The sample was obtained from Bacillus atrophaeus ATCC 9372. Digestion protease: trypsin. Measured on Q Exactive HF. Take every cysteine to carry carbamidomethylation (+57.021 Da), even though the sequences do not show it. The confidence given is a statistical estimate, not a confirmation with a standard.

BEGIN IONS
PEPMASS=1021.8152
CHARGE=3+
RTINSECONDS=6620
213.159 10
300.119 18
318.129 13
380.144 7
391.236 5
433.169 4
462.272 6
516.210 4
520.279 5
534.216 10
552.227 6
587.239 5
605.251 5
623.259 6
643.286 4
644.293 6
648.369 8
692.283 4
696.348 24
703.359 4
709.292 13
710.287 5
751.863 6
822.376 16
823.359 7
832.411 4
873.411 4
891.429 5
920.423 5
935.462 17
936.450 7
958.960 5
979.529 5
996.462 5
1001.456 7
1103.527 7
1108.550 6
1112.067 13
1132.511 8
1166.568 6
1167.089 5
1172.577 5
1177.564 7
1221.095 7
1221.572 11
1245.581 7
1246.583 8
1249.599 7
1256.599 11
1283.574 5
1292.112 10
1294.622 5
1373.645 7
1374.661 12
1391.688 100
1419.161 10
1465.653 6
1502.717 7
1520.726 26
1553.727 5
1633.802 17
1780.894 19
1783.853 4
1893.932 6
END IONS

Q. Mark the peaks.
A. 391.236 is y3, 520.279 is y4, 648.369 is y5, 979.529 is y8, 1294.622 is y11, 1391.688 is y12, 696.348 is y12^2, 1520.726 is y13, 1633.802 is y14, 1780.894 is y15, 1112.067 is y20^2, 1177.564 is y21^2, 1221.095 is y22^2, 1256.599 is y23^2, 1292.112 is y24^2, 1373.645 is y25^2, 318.129 is b3, 552.227 is b5, 623.259 is b6, 710.287 is b7, 1283.574 is b13, 1374.661 is y12-17, 1502.717 is y13-18, 751.863 is y13-18^2, 1103.527 is y20-17^2, 300.119 is b3-18, 534.216 is b5-18, 605.251 is b6-18, 692.283 is b7-18, 380.144 is int(SEY)

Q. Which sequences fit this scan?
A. TSEYAASMGGSQIFLEPGEEMTVKEMLK (high, 99%)

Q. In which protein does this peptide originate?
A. serine-type D-Ala-D-Ala carboxypeptidase (BATR1942_10020, A0ABM5LYH5), residues 91 to 118.

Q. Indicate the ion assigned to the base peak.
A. You are looking at y12 at m/z 1391.688, which corresponds to the last 12 residues (PGEEMTVKEMLK), charge 1+.